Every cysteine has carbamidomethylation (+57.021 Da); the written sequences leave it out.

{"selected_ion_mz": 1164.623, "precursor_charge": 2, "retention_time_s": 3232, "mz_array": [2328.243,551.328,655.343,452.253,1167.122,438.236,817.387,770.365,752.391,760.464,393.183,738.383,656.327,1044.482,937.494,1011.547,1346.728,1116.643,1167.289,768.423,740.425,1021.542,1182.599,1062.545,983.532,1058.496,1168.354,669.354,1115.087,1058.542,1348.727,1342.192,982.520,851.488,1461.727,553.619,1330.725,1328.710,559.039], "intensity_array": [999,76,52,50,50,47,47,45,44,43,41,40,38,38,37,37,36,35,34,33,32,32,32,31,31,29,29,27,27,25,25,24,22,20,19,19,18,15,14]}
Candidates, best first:
1. VLNAGLAEVDPDLFDIIEKEK [highly likely, 90%]
Modifications: none | Molecular formula: C105H170N24O35 | Bonds covered: 7 of 20 | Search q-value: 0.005 | Protein match: Serine hydroxymethyltransferase (shmt, Q8W4V3) | Neutral mass: 2327.231 Da | Residues whose order the peaks leave open: N3-G5, L6-E8, P11-L13, F14-K21
Marked peaks:
1021.54	y8
1346.73	y11
1461.73	y12
937.49	y16++
1058.54	y19++
1115.09	y20++
768.42	b8
982.52	b10
1116.64	y9-H2O
1328.71	y11-H2O
438.24	b5-NH3
1062.55	b11-NH3
740.43	a8
2328.24	p

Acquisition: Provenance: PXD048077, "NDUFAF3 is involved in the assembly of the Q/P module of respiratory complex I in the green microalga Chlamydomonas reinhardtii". Organism(s): Chlamydomonas reinhardtii. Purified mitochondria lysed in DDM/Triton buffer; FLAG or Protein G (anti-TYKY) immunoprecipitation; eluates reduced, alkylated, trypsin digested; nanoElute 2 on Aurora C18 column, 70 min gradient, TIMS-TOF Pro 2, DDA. Sample conditions: material: purified mitochondria; extract: immunoprecipitation eluate. The protease here was trypsin. The measurements were made on Q Exactive.